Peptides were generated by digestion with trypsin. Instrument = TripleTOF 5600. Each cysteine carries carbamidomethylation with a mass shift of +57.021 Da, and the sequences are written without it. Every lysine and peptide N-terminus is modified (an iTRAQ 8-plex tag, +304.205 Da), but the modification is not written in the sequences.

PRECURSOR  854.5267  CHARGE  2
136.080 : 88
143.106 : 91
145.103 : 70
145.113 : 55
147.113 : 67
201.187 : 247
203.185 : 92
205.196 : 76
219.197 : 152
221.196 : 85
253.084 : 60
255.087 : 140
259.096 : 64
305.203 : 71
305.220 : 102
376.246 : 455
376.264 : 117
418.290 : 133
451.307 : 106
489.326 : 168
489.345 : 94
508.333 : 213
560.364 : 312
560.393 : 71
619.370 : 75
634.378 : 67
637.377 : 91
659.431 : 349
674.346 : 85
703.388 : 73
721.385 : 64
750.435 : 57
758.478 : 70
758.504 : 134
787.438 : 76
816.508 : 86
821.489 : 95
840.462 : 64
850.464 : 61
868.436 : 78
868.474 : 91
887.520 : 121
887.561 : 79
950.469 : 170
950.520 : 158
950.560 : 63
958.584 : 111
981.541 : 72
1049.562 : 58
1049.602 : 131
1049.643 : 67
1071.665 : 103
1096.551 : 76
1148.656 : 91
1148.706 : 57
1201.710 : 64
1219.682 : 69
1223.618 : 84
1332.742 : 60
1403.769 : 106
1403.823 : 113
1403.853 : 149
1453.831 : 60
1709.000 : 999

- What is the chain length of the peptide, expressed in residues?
  The peptide is 11 residues long.

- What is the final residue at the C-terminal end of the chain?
  Lysine, written K.

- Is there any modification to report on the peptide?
  No modification to report.

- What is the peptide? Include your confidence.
  ALAVVEALEGK 99%

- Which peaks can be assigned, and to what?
  451.307,y1
508.333,y2
637.377,y3
821.489,y5
950.560,y6
1049.602,y7
1148.656,y8
376.246,b1
489.326,b2
560.364,b3
659.431,b4
758.504,b5
887.561,b6
958.584,b7
1071.665,b8
619.370,y3-H2O
1201.710,y9-H2O

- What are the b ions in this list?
  b1, b2, b3, b4, b5, b6, b7 and b8.

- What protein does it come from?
  E3 UFM1-protein ligase 1 homolog (Ahy_B03g068445, A0A445A9Q6), residues 683 to 693; the same sequence is also encoded elsewhere (other genes: 6).